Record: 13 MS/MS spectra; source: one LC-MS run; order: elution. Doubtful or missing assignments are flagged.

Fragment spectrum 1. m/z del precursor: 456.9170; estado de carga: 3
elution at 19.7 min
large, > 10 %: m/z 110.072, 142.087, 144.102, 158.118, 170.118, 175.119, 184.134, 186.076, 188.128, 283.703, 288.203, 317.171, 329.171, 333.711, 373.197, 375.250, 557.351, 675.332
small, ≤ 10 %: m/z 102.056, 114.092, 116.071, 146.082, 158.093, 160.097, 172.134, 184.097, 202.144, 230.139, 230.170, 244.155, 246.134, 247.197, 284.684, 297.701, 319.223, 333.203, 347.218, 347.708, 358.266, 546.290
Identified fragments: 175.119 y1 +R, 288.203 y2 +I, 546.290 y4 +EE, 675.332 y5 +E, 557.351 b2 +(tmt)-K(succ)V, 347.708 b3++ +H, 158.093 y1-NH3, 102.056 E immonium, 110.072 H immonium, 230.170 cleaved tag
Interpretation: (tmt)-K(succ)VHEEEIR [0.50]

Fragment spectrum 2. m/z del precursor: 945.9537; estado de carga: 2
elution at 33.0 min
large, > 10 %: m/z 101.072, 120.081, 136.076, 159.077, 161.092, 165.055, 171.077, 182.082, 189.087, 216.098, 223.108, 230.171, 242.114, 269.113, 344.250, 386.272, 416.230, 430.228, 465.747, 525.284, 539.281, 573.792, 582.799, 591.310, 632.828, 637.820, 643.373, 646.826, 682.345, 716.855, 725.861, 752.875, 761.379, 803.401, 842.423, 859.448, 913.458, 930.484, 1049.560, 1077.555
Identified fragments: 182.082 y1 +Y, 269.113 y2 +S, 386.272 b1 +(tmt)-R, 643.373 b3 +QE, 859.448 b5 +SE, 930.484 b6 +A, 1077.555 b7 +F, 539.281 b7++, 582.799 b8++ +S, 646.826 b9++ +Q, 682.345 b10++ +A, 725.861 b11++ +S, 761.379 b12++ +A, 842.423 b5-NH3, 913.458 b6-NH3, 573.792 b8-H2O++, 637.820 b9-H2O++, 716.855 b11-H2O++, 1049.560 a7, 159.077 int. AS, 161.092 int. TS-CO, 171.077 int. TS-H2O, 189.087 int. TS, 216.098 int. SQ, 101.072 Q immonium, 120.081 F immonium, 136.076 Y immonium, 230.171 cleaved tag
Interpretation: (tmt)-RQESEAFSQASATSY [0.99]
Intensity explained: 76% | From protein: Myomesin-1 (Myom1, Q62234) | Specificity: one end was not made by the enzyme | Order not shown by the fragments: Q2-E3, S4-E5

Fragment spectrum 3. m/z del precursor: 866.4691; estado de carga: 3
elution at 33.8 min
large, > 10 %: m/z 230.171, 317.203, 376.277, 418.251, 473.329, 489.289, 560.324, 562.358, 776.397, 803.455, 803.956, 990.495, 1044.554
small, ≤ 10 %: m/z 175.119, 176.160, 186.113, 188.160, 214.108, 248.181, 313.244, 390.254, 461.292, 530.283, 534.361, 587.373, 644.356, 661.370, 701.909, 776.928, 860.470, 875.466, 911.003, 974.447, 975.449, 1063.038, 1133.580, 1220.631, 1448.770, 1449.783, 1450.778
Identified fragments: 376.277 y1 +K(tmt), 473.329 y2 +P, 587.373 y3 +N, 803.455 y5 +SE, 860.470 y6 +G, 1044.554 y8 +PS, 317.203 b1 +(tmt)-S, 418.251 b2 +T, 489.289 b3 +A, 560.324 b4 +A, 661.370 b5 +T, 776.397 b6 +D, 875.466 b7 +V, 990.495 b8 +N(deam), 390.254 a2, 461.292 a3, 562.358 int. GFK(tmt), 230.171 cleaved tag
Interpretation: (tmt)-STAATDVN(deam)GFK(tmt)PSGSENPK(tmt) via the M+2 peak [0.90]
Intensity explained: 71% | From protein: OTU domain-containing protein 4 (Otud4, B2RRE7) | Order not shown by the fragments: G9-K11, P12-S13, S15-E16

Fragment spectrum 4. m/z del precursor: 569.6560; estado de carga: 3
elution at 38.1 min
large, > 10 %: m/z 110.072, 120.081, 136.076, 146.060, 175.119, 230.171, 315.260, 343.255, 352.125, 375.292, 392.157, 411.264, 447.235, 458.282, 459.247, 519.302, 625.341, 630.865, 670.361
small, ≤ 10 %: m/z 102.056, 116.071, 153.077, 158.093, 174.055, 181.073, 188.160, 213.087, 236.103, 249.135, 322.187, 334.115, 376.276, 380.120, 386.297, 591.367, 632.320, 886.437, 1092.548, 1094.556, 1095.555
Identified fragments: 175.119 y1 +R, 411.264 y4++ +K(tmt)W(kyn)V, 519.302 y6++ +TD, 625.341 y8++ +PD, 343.255 b1 +(tmt)-L, 458.282 b2 +D, 670.361 b4 +PD, 886.437 b6 +TD, 158.093 y1-NH3, 447.235 y3-NH3, 315.260 a1, 213.087 int. DP, 230.171 cleaved tag
Interpretation: (tmt)-LDPDTDK(tmt)W(kyn)VR [0.90]
Intensity explained: 61% | From protein: Titin (Ttn, A2ASS6) | Order not shown by the fragments: P3-D4, T5-D6, K7-V9

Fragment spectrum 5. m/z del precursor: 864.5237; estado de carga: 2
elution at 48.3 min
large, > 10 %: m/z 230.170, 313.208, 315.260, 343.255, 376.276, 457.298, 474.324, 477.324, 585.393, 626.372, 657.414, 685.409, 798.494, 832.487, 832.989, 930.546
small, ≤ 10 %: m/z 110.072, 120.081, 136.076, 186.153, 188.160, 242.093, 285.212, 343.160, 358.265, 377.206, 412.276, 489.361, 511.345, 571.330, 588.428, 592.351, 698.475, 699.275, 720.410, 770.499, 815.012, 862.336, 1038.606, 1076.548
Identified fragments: 376.276 y1 +K(tmt), 477.324 y2 +T, 592.351 y3 +D, 720.410 y4 +Q, 930.546 y6 +PI, 343.255 b1 +(tmt)-L, 457.298 b2 +N, 685.409 b3 +K(succ), 798.494 b4 +I, 358.265 y1-H2O, 315.260 a1, 657.414 a3, 770.499 a4, 343.160 int. NK(succ), 230.170 cleaved tag
Interpretation: (tmt)-LNK(succ)IPIQDTK(tmt) [0.85]
Intensity explained: 64% | From protein: Titin (Ttn, A2ASS6) | Order not shown by the fragments: P5-I6

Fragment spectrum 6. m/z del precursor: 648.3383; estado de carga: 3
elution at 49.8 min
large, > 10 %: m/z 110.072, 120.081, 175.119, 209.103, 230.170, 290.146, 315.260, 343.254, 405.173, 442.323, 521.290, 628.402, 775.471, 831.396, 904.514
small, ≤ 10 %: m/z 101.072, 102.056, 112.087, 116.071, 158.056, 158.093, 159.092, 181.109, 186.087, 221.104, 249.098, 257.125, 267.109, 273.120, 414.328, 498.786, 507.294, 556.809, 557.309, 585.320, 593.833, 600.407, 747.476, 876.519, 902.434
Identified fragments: 175.119 y1 +R, 290.146 y2 +D, 405.173 y3 +N(deam), 831.396 y7, 902.434 y8 +A, 343.254 b1 +(tmt)-L, 442.323 b2 +V, 628.402 b3 +W, 775.471 b4 +F, 904.514 b5 +E, 521.290 b6++ +H, 556.809 b7++ +A, 585.320 b8++ +G, 158.093 y1-NH3, 273.120 y2-NH3, 315.260 a1, 414.328 a2, 600.407 a3, 747.476 a4, 876.519 a5, 181.109 int. HA-CO, 186.087 int. GQ, 209.103 int. HA, 249.098 int. EH-H2O, 257.125 int. AGQ, 267.109 int. EH, 101.072 Q immonium, 102.056 E immonium, 110.072 H immonium, 112.087 R-NH3 immonium, 120.081 F immonium, 159.092 W immonium, 230.170 cleaved tag, 557.309 b7++ iso1
Interpretation: (tmt)-LVWFEHAGQIQN(deam)DR [0.99]
Intensity explained: 96% | From protein: Nebulin (Neb, A0A571BF58) | Order not shown by the fragments: Q9-Q11

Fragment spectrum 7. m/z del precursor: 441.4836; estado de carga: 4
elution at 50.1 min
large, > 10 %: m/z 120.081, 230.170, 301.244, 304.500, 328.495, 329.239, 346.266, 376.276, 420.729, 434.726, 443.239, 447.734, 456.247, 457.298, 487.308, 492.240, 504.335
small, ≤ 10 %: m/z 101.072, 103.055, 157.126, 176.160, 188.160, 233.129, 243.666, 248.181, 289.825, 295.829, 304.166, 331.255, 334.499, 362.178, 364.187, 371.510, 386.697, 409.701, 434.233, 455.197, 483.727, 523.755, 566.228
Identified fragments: 376.276 y1 +K(tmt), 504.335 y2 +Q, 523.755 y6++, 329.239 b1 +(tmt)-V, 457.298 b2 +Q, 487.308 y2-NH3, 301.244 a1, 101.072 Q immonium, 120.081 F immonium, 230.170 cleaved tag
Interpretation: (tmt)-VQPYLDEFQK(tmt) plus a calcium ion in place of two protons (+37.947 Da), site not determined [0.90]

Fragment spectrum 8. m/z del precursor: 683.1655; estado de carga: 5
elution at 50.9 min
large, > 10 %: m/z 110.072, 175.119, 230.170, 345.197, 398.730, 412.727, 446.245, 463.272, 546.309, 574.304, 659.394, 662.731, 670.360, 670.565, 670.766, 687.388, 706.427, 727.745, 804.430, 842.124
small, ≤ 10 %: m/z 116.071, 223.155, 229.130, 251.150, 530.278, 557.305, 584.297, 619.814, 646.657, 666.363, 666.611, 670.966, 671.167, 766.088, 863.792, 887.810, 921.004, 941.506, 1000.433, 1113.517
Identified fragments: no assignments
Interpretation: no peptide assigned

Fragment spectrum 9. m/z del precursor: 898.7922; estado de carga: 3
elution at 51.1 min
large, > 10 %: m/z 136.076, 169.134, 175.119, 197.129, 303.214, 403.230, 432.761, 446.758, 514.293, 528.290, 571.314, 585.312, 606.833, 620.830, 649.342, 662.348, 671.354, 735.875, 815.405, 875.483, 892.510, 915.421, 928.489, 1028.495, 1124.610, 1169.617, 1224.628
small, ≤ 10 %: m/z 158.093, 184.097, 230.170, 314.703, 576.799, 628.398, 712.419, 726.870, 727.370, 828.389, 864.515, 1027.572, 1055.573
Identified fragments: 175.119 y1 +R, 403.230 y2 +K(succ), 828.389 y5 +FYD, 915.421 y6 +S, 1224.628 y9 +PVI, 628.398 b3 +(tmt)-RLE, 314.703 b3++, 892.510 b5 +TY, 446.758 b5++, 1055.573 b6 +Y, 528.290 b6++, 1169.617 b7 +N, 585.312 b7++, 620.830 b8++ +A, 671.354 b9++ +T, 735.875 b10++ +E, 158.093 y1-NH3, 712.419 b4-NH3, 875.483 b5-NH3, 576.799 b7-NH3++, 662.348 b9-H2O++, 726.870 b10-H2O++, 727.370 b10-NH3++, 864.515 a5, 1027.572 a6, 169.134 int. PV-CO, 197.129 int. PV, 136.076 Y immonium, 230.170 cleaved tag
Interpretation: (tmt)-RLETYYNATEPVISFYDK(succ)R [0.85]
Intensity explained: 75% | From protein: Adenylate kinase isoenzyme 1 (Ak1, Q9R0Y5) | Order not shown by the fragments: R1-E3, T4-Y5, P11-I13, F15-D17

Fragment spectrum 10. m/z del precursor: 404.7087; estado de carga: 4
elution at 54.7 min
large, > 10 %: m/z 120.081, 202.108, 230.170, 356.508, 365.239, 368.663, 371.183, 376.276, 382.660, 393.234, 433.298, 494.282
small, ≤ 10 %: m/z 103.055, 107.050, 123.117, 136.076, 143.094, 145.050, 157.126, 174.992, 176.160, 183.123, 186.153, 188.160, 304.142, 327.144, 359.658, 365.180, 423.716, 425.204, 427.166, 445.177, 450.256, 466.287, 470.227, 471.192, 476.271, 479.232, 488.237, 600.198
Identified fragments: 376.276 y1 +K(tmt), 433.298 y2 +G, 423.716 y5++ +IFD(ca), 488.237 y6++ +E, 393.234 b1 +(tmt)-Y, 494.282 b2 +T, 479.232 y6-H2O++, 476.271 b2-H2O, 365.239 a1, 466.287 a2, 120.081 F immonium, 136.076 Y immonium, 230.170 cleaved tag
Interpretation: (tmt)-YTFEIFDGK(tmt) plus a calcium ion in place of two protons (+37.947 Da), site not determined [0.90]
From protein: Myomesin 2 (Myom2, Q14BI5)

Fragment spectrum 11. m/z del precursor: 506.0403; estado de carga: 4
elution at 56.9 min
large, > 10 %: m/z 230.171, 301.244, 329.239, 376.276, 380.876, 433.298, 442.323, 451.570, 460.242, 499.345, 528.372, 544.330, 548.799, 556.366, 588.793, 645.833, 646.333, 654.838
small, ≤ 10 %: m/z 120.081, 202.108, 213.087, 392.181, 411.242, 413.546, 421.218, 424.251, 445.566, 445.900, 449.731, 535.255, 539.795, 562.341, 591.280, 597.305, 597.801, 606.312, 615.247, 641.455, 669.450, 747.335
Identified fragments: 376.276 y1 +K(tmt), 433.298 y2 +G, 421.218 y5++ +IQE(ca), 329.239 b1 +(tmt)-V, 442.323 b2 +L, 499.345 b3 +G, 556.366 b4 +G, 669.450 b5 +L, 301.244 a1, 528.372 a4, 641.455 a5, 213.087 int. PD, 230.171 cleaved tag
Interpretation: (tmt)-VLGGLPDVVTIQEGK(tmt) and a calcium ion in place of two protons (+37.947 Da), position not fixed by the fragments [0.90]
From protein: Myomesin-1 (Myom1, Q62234)

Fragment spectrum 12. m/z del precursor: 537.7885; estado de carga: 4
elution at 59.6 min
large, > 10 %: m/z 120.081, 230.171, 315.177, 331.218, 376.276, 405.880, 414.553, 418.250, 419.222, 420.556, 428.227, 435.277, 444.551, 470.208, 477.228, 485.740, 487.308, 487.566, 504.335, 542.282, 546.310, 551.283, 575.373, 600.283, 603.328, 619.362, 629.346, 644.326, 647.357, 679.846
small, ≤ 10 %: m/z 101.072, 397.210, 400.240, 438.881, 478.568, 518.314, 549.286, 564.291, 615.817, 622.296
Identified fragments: 376.276 y1 +K(tmt), 504.335 y2 +Q, 575.373 y3 +A, 428.227 y5++ +E(ca)L, 485.740 y6++ +D, 542.282 y7++ +L, 615.817 y8++ +F, 331.218 b1 +(tmt)-T, 418.250 b2 +S, 546.310 b3 +Q, 647.357 b4 +T, 487.308 y2-NH3, 419.222 y5-H2O++, 477.228 y6-NH3++, 400.240 b2-H2O, 629.346 b4-H2O, 518.314 a3, 619.362 a4, 101.072 Q immonium, 120.081 F immonium, 230.171 cleaved tag
Interpretation: (tmt)-TSQTVATFLDELAQK(tmt) with a calcium ion in place of two protons (+37.947 Da); the site is not settled [0.90]
From protein: Thimet oligopeptidase (Thop1, Q8C1A5)

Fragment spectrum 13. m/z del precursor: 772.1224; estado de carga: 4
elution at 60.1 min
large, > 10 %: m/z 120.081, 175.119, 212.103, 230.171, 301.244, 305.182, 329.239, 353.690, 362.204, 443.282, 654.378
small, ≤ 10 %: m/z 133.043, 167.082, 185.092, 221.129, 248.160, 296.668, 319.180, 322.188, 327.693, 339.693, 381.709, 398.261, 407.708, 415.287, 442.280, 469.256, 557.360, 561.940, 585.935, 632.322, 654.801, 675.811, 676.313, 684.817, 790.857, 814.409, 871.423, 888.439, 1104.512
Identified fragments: 175.119 y1 +R, 322.188 y2 +F, 469.256 y3 +F, 632.322 y4 +Y, 888.439 y6 +QQ, 1104.512 y8 +SE, 790.857 y12++, 329.239 b1 +(tmt)-V, 443.282 b2 +N, 654.378 b4 +PN, 814.409 b5 +C(cam), 871.423 b6 +G, 301.244 a1, 415.287 a2, 212.103 int. NP, 120.081 F immonium, 133.043 C(cam) immonium, 230.171 cleaved tag
Interpretation: (tmt)-VNPNC(cam)GSTTFVVPDLISEQQYFFR + a calcium ion in place of two protons (+37.947 Da) (site open) [0.90]
From protein: Titin (Ttn, A2ASS6)

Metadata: Sampled organism(s): Mus musculus. Sample conditions: strain: C57BL/6 background; material: tibialis anterior muscle; health: mixed: healthy and Duchenne muscular dystrophy models; time: 16 weeks of age; multiplexed genotypes: wild type, mdx, mdx52 (3 mice each); fraction: IEF fraction 44. Peptides were produced with trypsin as the protease. Instrument used: Q Exactive. Fragmentation used: HCD.